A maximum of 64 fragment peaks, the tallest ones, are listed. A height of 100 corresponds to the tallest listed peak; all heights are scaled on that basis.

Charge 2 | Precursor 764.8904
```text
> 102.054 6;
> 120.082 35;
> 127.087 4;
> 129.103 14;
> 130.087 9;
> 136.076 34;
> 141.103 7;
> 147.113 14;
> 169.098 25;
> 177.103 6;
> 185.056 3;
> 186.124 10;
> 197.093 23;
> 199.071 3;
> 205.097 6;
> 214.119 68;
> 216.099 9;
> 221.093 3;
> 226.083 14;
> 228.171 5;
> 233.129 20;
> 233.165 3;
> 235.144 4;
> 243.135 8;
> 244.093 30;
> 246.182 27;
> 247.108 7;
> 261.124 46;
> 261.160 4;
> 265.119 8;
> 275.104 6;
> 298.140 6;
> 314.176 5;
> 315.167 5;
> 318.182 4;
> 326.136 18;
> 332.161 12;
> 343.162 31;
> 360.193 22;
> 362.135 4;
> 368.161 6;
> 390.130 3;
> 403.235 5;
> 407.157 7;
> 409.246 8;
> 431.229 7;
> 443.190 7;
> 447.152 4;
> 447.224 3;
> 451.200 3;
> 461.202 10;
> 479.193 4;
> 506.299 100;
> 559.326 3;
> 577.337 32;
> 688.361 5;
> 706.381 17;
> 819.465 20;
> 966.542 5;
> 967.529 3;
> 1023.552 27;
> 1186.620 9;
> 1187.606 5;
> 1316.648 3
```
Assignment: VNEYGFLEAPYVK
Confidence: 99%
Close rivals: -
Modified residues: none; Molecular formula: C73H105N15O21; Theoretical neutral mass: 1527.7609 Da; Precursor mass error: +3.5 ppm; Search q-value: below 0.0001; Observed mass: 1527.766 Da
Annotated peaks:
| m/z | ion |
|---|---|
| 102.054 | E immonium |
| 120.082 | F immonium |
| 129.103 | y1-18 |
| 130.087 | y1-17 |
| 136.076 | Y immonium |
| 141.103 | internal-AP-28 |
| 147.113 | y1 |
| 169.098 | internal-AP |
| 177.103 | internal-GF-28 |
| 186.124 | a2 |
| 197.093 | b2-17 |
| 205.097 | internal-GF |
| 214.119 | b2 |
| 216.099 | internal-NE-28 |
| 221.093 | internal-YG |
| 226.083 | internal-NE-18 |
| 228.171 | y2-18 |
| 233.129 | internal-PY-28 |
| 233.165 | internal-FL-28 |
| 243.135 | internal-LE |
| 244.093 | internal-NE |
| 246.182 | y2 |
| 261.124 | internal-PY |
| 261.160 | internal-FL |
| 298.140 | internal-EAP |
| 315.167 | a3 |
| 318.182 | internal-GFL |
| 326.136 | b3-17 |
| 332.161 | internal-APY |
| 343.162 | b3 |
| 360.193 | internal-PYV |
| 368.161 | internal-YGF |
| 407.157 | internal-NEY |
| 409.246 | y3 |
| 431.229 | internal-APYV |
| 447.224 | internal-GFLE |
| 461.202 | internal-EAPY |
| 506.299 | y4 |
| 577.337 | y5 |
| 706.381 | y6 |
| 819.465 | y7 |
| 966.542 | y8 |
| 1023.552 | y9 |
| 1186.620 | y10 |

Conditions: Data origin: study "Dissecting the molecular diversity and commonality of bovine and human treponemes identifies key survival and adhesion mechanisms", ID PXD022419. Digestion enzyme: trypsin. Mass spectrometer: Q Exactive.